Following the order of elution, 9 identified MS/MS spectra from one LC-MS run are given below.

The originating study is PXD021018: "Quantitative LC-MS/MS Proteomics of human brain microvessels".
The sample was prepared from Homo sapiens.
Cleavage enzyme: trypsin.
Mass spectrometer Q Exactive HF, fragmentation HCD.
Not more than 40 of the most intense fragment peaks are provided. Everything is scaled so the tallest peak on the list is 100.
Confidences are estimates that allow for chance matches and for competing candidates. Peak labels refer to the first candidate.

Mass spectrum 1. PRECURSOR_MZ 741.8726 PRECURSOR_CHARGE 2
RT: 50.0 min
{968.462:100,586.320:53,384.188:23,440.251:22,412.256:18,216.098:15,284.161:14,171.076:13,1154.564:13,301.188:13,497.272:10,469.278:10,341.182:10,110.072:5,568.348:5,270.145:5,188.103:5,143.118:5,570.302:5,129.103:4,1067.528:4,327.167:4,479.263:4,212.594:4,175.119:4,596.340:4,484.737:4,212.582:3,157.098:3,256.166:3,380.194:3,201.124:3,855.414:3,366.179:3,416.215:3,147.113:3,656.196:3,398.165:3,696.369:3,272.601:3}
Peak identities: y1 (175.119), y6 (570.302), y9 (855.414), y10 (968.462), y10²⁺ (484.737), b3 (216.098), b5 (416.215), b12 (1067.528), b13 (1154.564), b6-H2O (497.272), a3 (188.103), int(VP[Oxidation]G) (270.145)
Proposed peptide: TGGISVP[Oxidation]GPMGPSGPR
Reliability: 0.90
Theoretical neutral mass: 1481.7297 Da | Protein match: Collagen alpha-1(I) chain (COL1A1, P02452) | Taxon: Homo sapiens | Precursor neutral mass: 1481.731 Da | Peptide ends: one end was not made by the enzyme

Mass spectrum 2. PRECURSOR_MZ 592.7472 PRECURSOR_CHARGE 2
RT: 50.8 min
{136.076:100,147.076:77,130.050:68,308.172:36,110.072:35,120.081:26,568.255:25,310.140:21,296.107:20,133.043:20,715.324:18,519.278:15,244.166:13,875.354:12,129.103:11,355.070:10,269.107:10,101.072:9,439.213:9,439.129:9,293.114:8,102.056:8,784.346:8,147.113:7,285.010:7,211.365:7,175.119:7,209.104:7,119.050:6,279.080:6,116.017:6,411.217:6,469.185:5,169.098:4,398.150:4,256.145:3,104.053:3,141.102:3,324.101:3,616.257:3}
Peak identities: y1 (147.076), y2 (310.140), b3 (308.172), b4 (439.213), b5 (568.255), b6 (715.324), b7 (875.354), y1-NH3 (130.050), y2-NH3 (293.114), a4 (411.217), int(AH) (209.104), int(HM) (269.107), int(C[Carbamidomethyl]Y-CO) (296.107), int(C[Carbamidomethyl]Y) (324.101), int(HME) (398.150), int(AHME) (469.185), imm. Q (101.072), imm. E (102.056), imm. M (104.053), imm. H (110.072), imm. F (120.081), imm. C(cam) (133.043), imm. Y (136.076)
Proposed peptide: VAHMEFC[Carbamidomethyl]YQ
Reliability: 0.99
Theoretical neutral mass: 1183.4791 Da | Protein match: Spectrin beta chain, non-erythrocytic 1 (SPTBN1, Q01082) | Taxon: Homo sapiens | Precursor neutral mass: 1183.480 Da | Peptide ends: one end was not made by the enzyme

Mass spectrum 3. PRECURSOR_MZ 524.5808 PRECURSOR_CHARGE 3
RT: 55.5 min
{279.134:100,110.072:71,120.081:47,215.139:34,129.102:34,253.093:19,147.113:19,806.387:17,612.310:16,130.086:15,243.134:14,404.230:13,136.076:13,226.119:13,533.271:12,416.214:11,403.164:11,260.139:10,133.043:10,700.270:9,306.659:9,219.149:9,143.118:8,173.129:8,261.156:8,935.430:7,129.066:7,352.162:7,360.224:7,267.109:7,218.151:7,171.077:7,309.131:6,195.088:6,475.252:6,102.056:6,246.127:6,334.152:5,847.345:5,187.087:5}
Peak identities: y1 (147.113), y2 (261.156), y3 (360.224), y4 (475.252), y5 (612.310), y5²⁺ (306.659), b3 (309.131), b6 (700.270), b7 (847.345), y1-H2O (129.102), y1-NH3 (130.086), int(HDV) (352.162), imm. E (102.056), imm. H (110.072), imm. F (120.081)
Proposed peptide: NGHEFDFIHDVNK
Reliability: 0.99
Theoretical neutral mass: 1570.7165 Da | Protein match: Lactadherin (MFGE8, Q08431) | Taxon: Homo sapiens | Precursor neutral mass: 1570.721 Da | Peptide ends: one end was not made by the enzyme

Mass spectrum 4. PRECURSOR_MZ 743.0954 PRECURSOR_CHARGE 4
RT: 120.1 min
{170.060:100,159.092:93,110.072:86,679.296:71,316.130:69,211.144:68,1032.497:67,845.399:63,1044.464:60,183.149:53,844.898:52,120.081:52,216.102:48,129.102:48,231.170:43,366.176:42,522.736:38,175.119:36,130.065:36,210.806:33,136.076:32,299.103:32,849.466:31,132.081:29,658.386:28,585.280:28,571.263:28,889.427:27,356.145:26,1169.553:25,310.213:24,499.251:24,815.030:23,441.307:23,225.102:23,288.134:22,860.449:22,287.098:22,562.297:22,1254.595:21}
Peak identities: y1 (175.119), y5 (658.386), y7 (860.449), y9 (1032.497), y10 (1169.553), y10²⁺ (585.280), y15²⁺ (844.898), b2 (316.130), a2 (288.134), imm. H (110.072), imm. Y (136.076), imm. W (159.092), y15²⁺ M+1 (845.399)
Proposed peptide: WEVISDEHGIDPTGTYHGDSDLQLER
Reliability: 0.90
Theoretical neutral mass: 2968.3475 Da | Precursor neutral mass: 2968.352 Da | Peptide ends: one end was not made by the enzyme

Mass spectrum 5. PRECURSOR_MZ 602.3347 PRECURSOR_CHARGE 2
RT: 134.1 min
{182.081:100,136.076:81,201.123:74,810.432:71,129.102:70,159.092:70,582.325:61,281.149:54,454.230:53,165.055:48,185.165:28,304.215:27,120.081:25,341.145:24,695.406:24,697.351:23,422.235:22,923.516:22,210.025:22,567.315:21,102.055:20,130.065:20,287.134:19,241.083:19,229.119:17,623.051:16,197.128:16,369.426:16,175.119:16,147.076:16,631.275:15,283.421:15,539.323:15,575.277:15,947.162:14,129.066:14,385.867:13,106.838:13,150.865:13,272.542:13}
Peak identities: y1 (182.081), y2 (281.149), b2 (229.119), b6 (697.351), b7 (810.432), b8 (923.516), a2 (201.123), int(PEN) (341.145), int(PENL) (454.230), int(PENLL) (567.315), imm. E (102.055), imm. Y (136.076)
Proposed peptide: DIKPENLLVY
Reliability: 0.99
Theoretical neutral mass: 1202.6547 Da | Protein match: Serine/threonine-protein kinase DCLK1 (DCLK1, O15075) | Taxon: Homo sapiens | Precursor neutral mass: 1202.655 Da | Peptide ends: one end was not made by the enzyme

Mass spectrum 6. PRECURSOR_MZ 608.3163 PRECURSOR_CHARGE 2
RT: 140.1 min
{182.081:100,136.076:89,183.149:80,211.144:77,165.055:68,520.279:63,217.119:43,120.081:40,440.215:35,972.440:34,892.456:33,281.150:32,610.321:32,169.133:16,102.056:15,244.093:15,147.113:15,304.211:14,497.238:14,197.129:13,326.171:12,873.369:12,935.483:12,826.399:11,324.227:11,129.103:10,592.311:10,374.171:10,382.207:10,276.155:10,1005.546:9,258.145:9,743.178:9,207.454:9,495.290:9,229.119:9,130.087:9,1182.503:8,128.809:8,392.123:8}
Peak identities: y1 (182.081), y2 (281.150), b5 (382.207), b6 (495.290), b7 (610.321), b10 (935.483), b7-H2O (592.311), int(LDP) (326.171), int(PGGLD) (440.215), imm. E (102.056), imm. Y (136.076)
Proposed peptide: LGPGGLDPVEVY
Reliability: 0.90
Theoretical neutral mass: 1214.6183 Da | Protein match: Hsp90 co-chaperone Cdc37 (CDC37, Q16543) | Taxon: Homo sapiens | Precursor neutral mass: 1214.618 Da | Peptide ends: one end was not made by the enzyme

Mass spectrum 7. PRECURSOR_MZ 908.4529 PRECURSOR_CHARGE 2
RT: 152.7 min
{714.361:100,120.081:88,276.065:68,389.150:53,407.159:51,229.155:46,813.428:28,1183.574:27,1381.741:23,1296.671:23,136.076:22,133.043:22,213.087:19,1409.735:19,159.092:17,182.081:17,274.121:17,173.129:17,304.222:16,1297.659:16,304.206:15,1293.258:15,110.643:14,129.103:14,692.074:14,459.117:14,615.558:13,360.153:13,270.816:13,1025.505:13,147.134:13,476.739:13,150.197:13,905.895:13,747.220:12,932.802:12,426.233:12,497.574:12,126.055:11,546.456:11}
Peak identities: y3 (407.159), b6 (714.361), b7 (813.428), b9 (1025.505), b11 (1183.574), b12 (1296.671), b13 (1409.735), y3-H2O (389.150), a13 (1381.741), imm. C(cam) (133.043)
Proposed peptide: IMRPTDVPDTGLLC[Carbamidomethyl]DL
Reliability: 0.90
Theoretical neutral mass: 1814.8907 Da | Protein match: Serine/threonine-protein phosphatase PP1-beta catalytic subunit (PPP1CB, P62140) | Taxon: Homo sapiens | Precursor neutral mass: 1814.891 Da | Peptide ends: one end was not made by the enzyme

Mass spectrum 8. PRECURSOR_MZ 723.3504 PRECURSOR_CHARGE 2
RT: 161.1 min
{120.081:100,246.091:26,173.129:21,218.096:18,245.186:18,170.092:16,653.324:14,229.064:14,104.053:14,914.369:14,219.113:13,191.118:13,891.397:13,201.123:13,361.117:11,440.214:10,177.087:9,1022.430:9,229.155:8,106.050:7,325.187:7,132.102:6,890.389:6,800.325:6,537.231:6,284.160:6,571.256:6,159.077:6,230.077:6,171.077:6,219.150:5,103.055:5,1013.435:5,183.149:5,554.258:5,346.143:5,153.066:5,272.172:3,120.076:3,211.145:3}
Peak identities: y1 (132.102), y2 (245.186), b2 (246.091), b3 (361.117), b5 (571.256), b7 (800.325), b8 (914.369), b9 (1013.435), b2-NH3 (229.064), a2 (218.096), int(PLN) (325.187), int(DPLN) (440.214), int(PLNDN) (554.258), int(PLNDNV) (653.324), imm. M (104.053)
Proposed peptide: NMDPLNDNVTSLL
Reliability: 0.99
Theoretical neutral mass: 1444.6868 Da | Protein match: Myosin-11 (MYH11, P35749) | Taxon: Homo sapiens | Precursor neutral mass: 1444.686 Da | Peptide ends: one end was not made by the enzyme

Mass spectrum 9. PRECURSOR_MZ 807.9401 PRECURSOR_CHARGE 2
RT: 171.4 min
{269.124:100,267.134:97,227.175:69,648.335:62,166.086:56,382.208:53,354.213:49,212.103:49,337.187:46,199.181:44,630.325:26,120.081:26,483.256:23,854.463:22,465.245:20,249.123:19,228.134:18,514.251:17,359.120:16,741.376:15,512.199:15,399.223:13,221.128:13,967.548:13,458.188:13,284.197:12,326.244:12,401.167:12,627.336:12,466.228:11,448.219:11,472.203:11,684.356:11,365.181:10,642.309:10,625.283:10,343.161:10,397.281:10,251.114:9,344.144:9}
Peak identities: y1 (166.086), y2 (267.134), y6 (648.335), b2 (227.175), b3 (326.244), b6 (684.356), b8 (854.463), b9 (967.548), y2-H2O (249.123), y6-H2O (630.325), a2 (199.181), int(PN) (212.103), int(VQ) (228.134), int(PNG) (269.124), int(LGL) (284.197), int(VQD) (343.161), int(DDL) (344.144), int(QDD) (359.120), int(GLPN) (382.208), int(DLGL) (399.223), int(DDLG) (401.167), int(VQDD) (458.188), int(QDDL) (472.203), int(PNGLT) (483.256), imm. F (120.081)
Proposed peptide: ILVQDDLGLPNGLTF
Reliability: 0.99
Theoretical neutral mass: 1613.8665 Da | Protein match: Nidogen-1 (NID1, P14543) | Taxon: Homo sapiens | Precursor neutral mass: 1613.866 Da | Peptide ends: one end was not made by the enzyme